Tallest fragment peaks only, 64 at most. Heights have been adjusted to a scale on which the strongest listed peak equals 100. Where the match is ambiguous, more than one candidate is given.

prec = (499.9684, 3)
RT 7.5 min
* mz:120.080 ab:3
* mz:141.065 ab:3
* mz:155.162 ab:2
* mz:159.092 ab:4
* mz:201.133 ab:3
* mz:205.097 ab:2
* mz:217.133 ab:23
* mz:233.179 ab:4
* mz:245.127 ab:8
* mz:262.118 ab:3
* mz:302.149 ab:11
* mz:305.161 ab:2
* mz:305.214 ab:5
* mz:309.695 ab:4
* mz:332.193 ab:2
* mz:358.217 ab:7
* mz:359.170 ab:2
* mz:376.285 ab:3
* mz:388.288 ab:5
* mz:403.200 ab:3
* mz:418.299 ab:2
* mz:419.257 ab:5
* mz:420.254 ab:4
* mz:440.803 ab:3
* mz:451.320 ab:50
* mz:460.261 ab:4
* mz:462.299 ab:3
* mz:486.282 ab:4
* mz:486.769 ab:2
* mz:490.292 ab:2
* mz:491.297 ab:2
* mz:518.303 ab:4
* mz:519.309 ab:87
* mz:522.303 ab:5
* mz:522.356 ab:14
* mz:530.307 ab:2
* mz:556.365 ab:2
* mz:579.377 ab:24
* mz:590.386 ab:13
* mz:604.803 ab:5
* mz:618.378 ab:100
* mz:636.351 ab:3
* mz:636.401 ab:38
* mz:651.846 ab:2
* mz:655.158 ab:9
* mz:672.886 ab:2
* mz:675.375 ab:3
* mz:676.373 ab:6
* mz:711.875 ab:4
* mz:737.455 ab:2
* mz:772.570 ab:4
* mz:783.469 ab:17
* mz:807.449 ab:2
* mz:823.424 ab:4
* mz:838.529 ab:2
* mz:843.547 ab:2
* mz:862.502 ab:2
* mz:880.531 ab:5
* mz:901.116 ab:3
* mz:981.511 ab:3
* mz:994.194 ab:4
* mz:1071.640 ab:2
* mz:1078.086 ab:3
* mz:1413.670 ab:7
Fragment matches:
- immonium F, 120.080
- FG internal, 205.097
- PF-CO internal, 217.133
- PF internal, 245.127
- FGG internal, 262.118
- PFG internal, 302.149
- tag ion, 305.214
- PFGG internal, 359.170
- a1, 376.285
- y1, 451.320
- b2, 519.309
- y2, 522.356
- y3, 579.377
- a3, 590.386
- b3, 618.378
- y4, 636.401
- y5, 783.469
- b5, 862.502
Best candidate: (tmtpro)-VDVPFGGAK(tmtpro) - near certain, 99%
Precursor error: -1.0 ppm
Cleavages seen: 7 of 8
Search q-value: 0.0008
Measured neutral mass: 1496.883 Da
Cleavage: one end was not made by the enzyme
Order taken from the database: V1-D2

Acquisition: The sample derives from Homo sapiens. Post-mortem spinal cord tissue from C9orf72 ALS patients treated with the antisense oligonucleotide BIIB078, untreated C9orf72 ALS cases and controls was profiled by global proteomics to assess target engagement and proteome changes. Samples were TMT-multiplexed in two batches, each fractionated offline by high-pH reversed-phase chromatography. Recorded for this sample: run type: fraction series; material: spinal cord tissue; extract: high-pH reversed-phase peptide fraction; fraction: 06. Protein cleavage by trypsin. Note that the data were acquired on Orbitrap Astral with HCD fragmentation.